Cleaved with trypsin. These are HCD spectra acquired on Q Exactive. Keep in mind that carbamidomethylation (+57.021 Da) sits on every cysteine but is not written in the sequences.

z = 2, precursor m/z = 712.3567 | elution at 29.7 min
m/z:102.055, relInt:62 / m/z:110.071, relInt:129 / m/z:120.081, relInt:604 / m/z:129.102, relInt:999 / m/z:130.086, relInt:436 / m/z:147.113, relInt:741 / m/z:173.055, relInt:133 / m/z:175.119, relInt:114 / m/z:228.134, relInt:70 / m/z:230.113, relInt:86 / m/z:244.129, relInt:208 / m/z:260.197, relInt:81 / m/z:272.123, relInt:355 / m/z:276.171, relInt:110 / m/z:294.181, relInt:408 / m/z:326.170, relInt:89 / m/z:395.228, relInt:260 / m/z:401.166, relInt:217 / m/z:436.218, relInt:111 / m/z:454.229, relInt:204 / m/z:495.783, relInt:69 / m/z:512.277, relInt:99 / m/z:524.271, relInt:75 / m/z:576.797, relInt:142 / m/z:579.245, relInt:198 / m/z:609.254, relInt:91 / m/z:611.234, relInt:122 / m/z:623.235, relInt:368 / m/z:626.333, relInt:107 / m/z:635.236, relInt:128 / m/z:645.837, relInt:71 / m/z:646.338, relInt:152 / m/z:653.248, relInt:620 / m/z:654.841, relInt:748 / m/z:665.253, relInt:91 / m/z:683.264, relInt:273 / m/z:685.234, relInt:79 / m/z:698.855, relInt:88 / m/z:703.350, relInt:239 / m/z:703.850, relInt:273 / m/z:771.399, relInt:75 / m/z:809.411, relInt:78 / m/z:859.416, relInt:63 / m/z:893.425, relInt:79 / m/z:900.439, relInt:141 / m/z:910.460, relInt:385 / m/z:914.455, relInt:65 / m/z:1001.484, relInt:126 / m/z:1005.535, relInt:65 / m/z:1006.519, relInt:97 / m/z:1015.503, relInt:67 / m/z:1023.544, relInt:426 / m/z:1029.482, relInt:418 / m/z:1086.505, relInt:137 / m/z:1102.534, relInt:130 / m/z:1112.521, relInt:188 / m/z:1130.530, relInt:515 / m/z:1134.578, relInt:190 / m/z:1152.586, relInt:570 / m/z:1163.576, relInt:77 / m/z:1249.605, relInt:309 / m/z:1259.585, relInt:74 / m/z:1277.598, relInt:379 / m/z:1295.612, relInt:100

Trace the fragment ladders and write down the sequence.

Precursor neutral mass is 1422.699 Da (m/z 712.3567, charge state 2+).

y ladder from the C-terminus, baseline water + proton = 19.018:
y1 147.113: +128.095 = K
y2 294.181: +147.068 = F
y3 395.228: +101.047 = T
y4 524.271: +129.043 = E
y6 809.411: +285.140 = a gap (could be E + R, or V + W, in either order)
y7 910.460: +101.049 = T
y8 1023.544: +113.084 = L/I
y9 1152.586: +129.042 = E
The last y ion falls 271.12 short of MH+, which corresponds to a gap (could be D + R, in either order)

b ions: N-terminus first, starting mass one proton (1.007):
b2 173.055: +172.048 = a gap (could be D + G, in either order)
b3 272.123: +99.068 = V
b4 401.166: +129.043 = E
b? 771.399: +370.233 = a stretch that the mass alone does not identify
b? 900.439: +129.040 = E
b? 1029.482: +129.043 = E
b? 1130.530: +101.048 = T
b? 1277.598: +147.068 = F
MH+ minus water minus the last b ion: 128.10 = K

b 771.399 plus y 809.411 differs from the neutral mass plus two protons by 156.10 = R

Together the steps give <gap 172.048>VELTREETFK, with each open stretch written as its mass. Mass does not tell L from I, so L stands for either.

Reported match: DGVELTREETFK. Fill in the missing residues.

172.048 Da is DG, whose residues add up to 172.048.
Peptide mass: 1422.699 Da (calculated).

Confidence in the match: 99%
Fragment assignments: 147.113 y1 | 294.181 y2 | 395.228 y3 | 524.271 y4 | 809.411 y6 | 910.460 y7 | 1023.544 y8 | 512.277 y8^2 | 1152.586 y9 | 576.797 y9^2 | 626.333 y10^2 | 654.841 y11^2 | 173.055 b2 | 272.123 b3 | 401.166 b4 | 771.399 b7 | 900.439 b8 | 1029.482 b9 | 1130.530 b10 | 1277.598 b11 | 129.102 y1-H2O | 130.086 y1-NH3 | 276.171 y2-H2O | 1005.535 y8-H2O | 1006.519 y8-NH3 | 1134.578 y9-H2O | 645.837 y11-H2O^2 | 1112.521 b10-H2O | 1259.585 b11-H2O | 244.129 a3 | 1001.484 a9 | 1102.534 a10 | 1249.605 a11 | 703.350 precursor-H2O^2 | 102.055 imm E | 120.081 imm F | 703.850 precursor-H2O^2 iso1